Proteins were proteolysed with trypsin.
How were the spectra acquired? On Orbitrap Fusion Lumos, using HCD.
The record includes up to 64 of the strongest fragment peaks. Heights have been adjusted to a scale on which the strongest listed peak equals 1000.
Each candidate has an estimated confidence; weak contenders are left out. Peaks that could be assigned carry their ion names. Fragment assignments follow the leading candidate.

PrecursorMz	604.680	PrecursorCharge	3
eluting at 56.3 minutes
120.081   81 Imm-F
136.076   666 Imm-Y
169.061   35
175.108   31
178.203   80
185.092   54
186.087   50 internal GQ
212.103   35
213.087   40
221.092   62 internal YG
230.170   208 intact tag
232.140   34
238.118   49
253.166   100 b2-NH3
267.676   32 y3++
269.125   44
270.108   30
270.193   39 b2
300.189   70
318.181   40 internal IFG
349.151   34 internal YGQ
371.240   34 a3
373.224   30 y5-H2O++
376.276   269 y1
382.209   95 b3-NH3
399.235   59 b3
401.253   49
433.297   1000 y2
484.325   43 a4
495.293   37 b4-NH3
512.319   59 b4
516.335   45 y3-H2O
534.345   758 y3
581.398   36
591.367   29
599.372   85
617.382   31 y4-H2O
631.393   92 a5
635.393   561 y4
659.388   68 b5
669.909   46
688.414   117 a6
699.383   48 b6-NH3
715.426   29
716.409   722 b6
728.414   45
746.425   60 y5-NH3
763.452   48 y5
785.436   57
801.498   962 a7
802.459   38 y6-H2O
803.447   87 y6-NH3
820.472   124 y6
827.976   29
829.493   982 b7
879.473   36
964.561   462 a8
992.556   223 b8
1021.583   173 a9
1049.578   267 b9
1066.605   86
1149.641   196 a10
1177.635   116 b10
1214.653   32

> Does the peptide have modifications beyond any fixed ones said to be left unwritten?
Yes, specifically a TMT 6/10/11-plex tag on K14.

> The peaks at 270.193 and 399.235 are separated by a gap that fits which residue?
The gap is 129.042, which matches glutamate (E), residue mass 129.043.

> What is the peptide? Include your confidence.
LREIFGLYGQTTGK[TMT6plex], 0.99

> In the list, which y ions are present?
y1, y2, y3, y4, y5 and y6.